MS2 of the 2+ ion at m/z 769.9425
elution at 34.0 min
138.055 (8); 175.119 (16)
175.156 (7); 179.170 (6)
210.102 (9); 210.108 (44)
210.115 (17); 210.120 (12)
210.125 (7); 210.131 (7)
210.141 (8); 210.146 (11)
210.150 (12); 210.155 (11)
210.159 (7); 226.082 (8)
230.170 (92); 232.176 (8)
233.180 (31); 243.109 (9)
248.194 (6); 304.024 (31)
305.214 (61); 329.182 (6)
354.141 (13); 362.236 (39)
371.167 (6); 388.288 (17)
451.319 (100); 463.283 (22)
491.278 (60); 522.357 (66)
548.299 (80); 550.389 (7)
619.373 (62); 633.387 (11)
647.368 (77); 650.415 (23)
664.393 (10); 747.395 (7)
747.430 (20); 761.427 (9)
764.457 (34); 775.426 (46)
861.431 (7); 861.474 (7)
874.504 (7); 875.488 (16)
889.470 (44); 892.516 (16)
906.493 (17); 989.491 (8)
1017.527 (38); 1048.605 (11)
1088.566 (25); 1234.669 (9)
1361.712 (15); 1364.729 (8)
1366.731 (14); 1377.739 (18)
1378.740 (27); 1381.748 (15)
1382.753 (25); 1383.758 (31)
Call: [+304.2071]-GEGVQNQAK[+304.2071]
Match probability: 99%
Modifications: a TMTpro tag on the N-terminus and a TMTpro tag on K9
Monoisotopic mass: 1537.8710 Da
Mass error: -0.3 ppm
Intensity explained: 59%
Cleavages seen: 8 of 8
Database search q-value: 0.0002
Protein: Ribosome-binding protein 1 (Rrbp1, F1M853)
Species: Rattus norvegicus
Measured neutral mass: 1537.870 Da
Fragment ions: 451.319: y1+, 522.357: y2+, 650.415: y3+, 764.457: y4+, 892.516: y5+, 1048.605: y7+, 362.236: b1+, 491.278: b2+, 548.299: b3+, 647.368: b4+, 775.426: b5+, 889.470: b6+, 1017.527: b7+, 1088.566: b8+, 633.387: y3-NH3+, 747.430: y4-NH3+, 875.488: y5-NH3+, 463.283: a2+, 619.373: a4+, 861.474: a6+, 761.427: precursor-NH3++, 243.109: int QN, 371.167: int QNQ, 305.214: tag ion

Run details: Sample organism: Rattus norvegicus. Recorded for this sample: strain: Wistar (RjHan:WI), male; material: liver; fraction: 2. The digest was prepared with trypsin. Run on Q Exactive HF, fragmented with HCD.